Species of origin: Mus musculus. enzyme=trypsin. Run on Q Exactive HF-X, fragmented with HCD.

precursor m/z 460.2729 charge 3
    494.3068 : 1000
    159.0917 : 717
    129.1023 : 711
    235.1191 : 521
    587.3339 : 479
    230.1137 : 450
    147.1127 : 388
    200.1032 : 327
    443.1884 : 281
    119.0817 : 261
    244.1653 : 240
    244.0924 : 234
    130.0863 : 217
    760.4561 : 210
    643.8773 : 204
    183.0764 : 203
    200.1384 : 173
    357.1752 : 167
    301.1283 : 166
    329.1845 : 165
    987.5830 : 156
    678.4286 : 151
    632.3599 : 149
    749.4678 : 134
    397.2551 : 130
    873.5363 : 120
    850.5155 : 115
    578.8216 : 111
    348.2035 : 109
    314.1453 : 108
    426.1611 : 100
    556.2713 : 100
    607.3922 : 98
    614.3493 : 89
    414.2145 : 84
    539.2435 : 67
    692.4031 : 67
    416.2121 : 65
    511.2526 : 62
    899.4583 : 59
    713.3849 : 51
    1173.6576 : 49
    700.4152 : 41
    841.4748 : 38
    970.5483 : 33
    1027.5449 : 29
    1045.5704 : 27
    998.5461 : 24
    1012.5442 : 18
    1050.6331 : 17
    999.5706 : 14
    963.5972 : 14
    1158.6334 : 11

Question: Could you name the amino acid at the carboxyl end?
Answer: K, lysine.

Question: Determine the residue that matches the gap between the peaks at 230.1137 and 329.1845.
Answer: Gap: 99.0708 | Match: valine (V) | Residue mass: 99.0684

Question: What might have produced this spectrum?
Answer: TQVSITAAIPHLK
Confidence: 99%

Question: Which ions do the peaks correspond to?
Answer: 147.11 -> y1, 397.26 -> y3, 494.31 -> y4, 607.39 -> y5, 678.43 -> y6, 749.47 -> y7, 850.52 -> y8, 963.60 -> y9, 1050.63 -> y10, 230.11 -> b2, 329.18 -> b3, 416.21 -> b4, 129.10 -> y1-H2O, 130.09 -> y1-NH3, 348.20 -> int. IPH
Likely interfering peptide: AQNELIWNIKDELKK (4+, m/z 461.26): 200.10 -> b2, 314.15 -> b3, 443.19 -> b4, 556.27 -> b5, 632.36 -> y5, 760.46 -> y6, 873.54 -> y7, 987.58 -> y8, 1173.66 -> y9